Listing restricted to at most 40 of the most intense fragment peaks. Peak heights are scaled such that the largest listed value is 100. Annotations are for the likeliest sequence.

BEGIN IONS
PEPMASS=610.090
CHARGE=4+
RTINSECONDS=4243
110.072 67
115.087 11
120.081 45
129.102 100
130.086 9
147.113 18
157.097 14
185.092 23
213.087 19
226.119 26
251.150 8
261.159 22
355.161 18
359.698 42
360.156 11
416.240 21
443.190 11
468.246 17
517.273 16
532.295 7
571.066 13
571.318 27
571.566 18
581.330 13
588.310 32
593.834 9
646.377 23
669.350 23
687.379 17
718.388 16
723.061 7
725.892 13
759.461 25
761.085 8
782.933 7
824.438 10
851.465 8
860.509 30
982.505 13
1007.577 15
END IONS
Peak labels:
y(1)+ +K: 147.113
y(2)+ +N: 261.159
y(6)+: 517.273
y(7)+ +A: 588.310
y(8)+ +V: 687.379
y(9)+ +H: 824.438
y(11)+ +SA: 982.505
y(15)++: 669.350
y(16)++ +I: 725.892
y(23)+++: 761.085
y(23)++++: 571.066
b(2)+ +GV: 157.097
y(1)-NH3+: 130.086
a(2)+: 129.102
int. PQ: 226.119
int. IH: 251.150
int. PQE: 355.161
int. PQEI: 468.246
int. PQEII: 581.330
int. PQEIIH: 718.388
imm. H: 110.072
y(23)++++ M+1: 571.318
y(23)++++ M+2: 571.566
Suggested sequence: GVPQEIIHLIGQGISAHVAGAAGNK [fairly high, 90%]
Explained intensity: 62%
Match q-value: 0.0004
Order not shown by the fragments: G1-V2, P3-L9, G11-I14, S15-A16, G20-G23

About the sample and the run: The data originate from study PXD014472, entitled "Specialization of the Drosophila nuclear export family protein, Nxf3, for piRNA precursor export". Material from Drosophila melanogaster was analysed. The study asks how piRNA precursors from dual-strand clusters in Drosophila ovaries are exported from the nucleus, and identifies Bootlegger and Nxf3 as required factors. Nxf3 was immunoprecipitated from wild-type ovaries and its co-purifying proteins were identified by mass spectrometry. Experimental condition: strain: w1118; material: ovary; genotype: wild type (control); time: 3-5 days old; treatment: Nxf3 immunoprecipitation; extract: anti-Nxf3 immunoprecipitate, on-bead trypsin digest. Proteins were subjected to digestion with trypsin. Recorded with HCD fragmentation (instrument: Q Exactive HF).